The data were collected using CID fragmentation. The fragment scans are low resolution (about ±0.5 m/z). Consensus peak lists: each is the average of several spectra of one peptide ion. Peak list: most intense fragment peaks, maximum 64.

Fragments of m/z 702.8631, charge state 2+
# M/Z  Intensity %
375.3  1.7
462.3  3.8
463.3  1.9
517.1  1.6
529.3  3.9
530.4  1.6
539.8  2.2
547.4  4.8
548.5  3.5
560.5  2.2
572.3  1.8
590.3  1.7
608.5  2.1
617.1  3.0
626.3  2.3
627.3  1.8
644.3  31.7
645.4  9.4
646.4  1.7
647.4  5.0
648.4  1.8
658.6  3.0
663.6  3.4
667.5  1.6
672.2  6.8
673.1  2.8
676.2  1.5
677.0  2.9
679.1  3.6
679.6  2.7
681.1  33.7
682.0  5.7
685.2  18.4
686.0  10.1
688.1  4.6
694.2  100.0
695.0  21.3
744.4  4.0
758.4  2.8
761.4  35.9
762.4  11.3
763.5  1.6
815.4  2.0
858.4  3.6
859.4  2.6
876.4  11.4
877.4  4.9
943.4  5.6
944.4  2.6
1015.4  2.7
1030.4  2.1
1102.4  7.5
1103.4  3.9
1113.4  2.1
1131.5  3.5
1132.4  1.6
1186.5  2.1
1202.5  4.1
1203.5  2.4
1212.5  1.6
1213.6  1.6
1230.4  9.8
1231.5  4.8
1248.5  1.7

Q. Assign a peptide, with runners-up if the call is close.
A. ATISRDNGQSTVR, 99%

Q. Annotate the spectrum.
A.
mz,ion
462.3,y4
529.3,b5
530.4,b5 M+1
590.3,y5
626.3,b6-18
644.3,b6
645.4,b6 M+1
647.4,y6
648.4,y6 M+1
694.2,parent-18(2+)
744.4,y7-17
758.4,b7
761.4,y7
762.4,y7 M+1
815.4,b8
858.4,y8-18
876.4,y8
877.4,y8 M+1
943.4,b9
944.4,b9 M+1
1015.4,y9-17
1030.4,b10
1131.5,b11
1132.4,b11 M+1
1213.6,b12-17
1230.4,b12
1231.5,b12 M+1